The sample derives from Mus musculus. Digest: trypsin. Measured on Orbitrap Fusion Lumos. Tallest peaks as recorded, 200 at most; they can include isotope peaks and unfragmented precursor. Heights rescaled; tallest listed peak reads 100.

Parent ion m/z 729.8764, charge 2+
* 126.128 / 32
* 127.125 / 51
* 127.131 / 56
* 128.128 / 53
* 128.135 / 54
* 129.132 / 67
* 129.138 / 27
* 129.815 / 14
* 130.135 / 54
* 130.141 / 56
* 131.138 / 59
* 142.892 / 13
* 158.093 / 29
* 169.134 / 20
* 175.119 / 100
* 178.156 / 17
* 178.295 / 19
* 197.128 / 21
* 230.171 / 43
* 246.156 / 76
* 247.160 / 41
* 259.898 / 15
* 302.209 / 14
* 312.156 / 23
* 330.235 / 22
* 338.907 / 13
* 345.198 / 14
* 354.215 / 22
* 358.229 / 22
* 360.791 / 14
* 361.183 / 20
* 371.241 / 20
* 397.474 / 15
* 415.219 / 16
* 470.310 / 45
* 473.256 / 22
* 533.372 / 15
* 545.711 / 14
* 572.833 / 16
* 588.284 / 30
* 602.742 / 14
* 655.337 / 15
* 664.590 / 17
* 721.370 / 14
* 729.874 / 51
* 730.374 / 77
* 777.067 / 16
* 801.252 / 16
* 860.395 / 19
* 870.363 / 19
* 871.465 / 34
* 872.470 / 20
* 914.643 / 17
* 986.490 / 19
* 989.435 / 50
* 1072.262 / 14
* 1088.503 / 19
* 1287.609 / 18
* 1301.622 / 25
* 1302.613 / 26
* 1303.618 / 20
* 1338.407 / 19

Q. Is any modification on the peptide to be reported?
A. Yes (a TMT 6/10/11-plex tag on the N-terminus).

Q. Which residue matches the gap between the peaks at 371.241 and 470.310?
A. The observed gap, 99.069, agrees with the residue mass of valine (V), 99.068.

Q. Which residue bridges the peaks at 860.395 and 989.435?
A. The residue mass of glutamate (E) is 129.043, which matches the gap of 129.040.

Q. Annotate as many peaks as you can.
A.
175.12: y(1) +R
371.24: y(3) +PV
470.31: y(4) +V
871.47: y(8)
986.49: y(9) +D
358.23: b(1) +[+229.1629]-Q
473.26: b(2) +D
588.28: b(3) +D
860.40: b(6) +SGQ
989.44: b(7) +E
1088.50: b(8) +V
158.09: y(1)-17
354.22: y(3)-17
330.24: a(1)
729.87: precursor^2
169.13: VP-28 internal
197.13: VP internal
230.17: intact tag
126.13: reporter
127.13: reporter
127.13: reporter
128.13: reporter
128.14: reporter
129.13: reporter
129.14: reporter
130.14: reporter
130.14: reporter
131.14: reporter
730.37: precursor^2 M+1
872.47: y(8) M+1

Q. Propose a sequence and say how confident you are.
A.
* [+229.1629]-QDDSGQEVPVR (99%)

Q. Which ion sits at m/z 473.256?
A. Assignment for m/z 473.256: b(2), i.e. the first 2 residues (QD), charge 1+.

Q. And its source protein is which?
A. Serine/threonine-protein kinase LMTK2 (Lmtk2, Q3TYD6), residues 521 to 531.

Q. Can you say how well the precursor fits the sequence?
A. The calculated value is m/z 729.8729, and the resulting error is +4.7 ppm.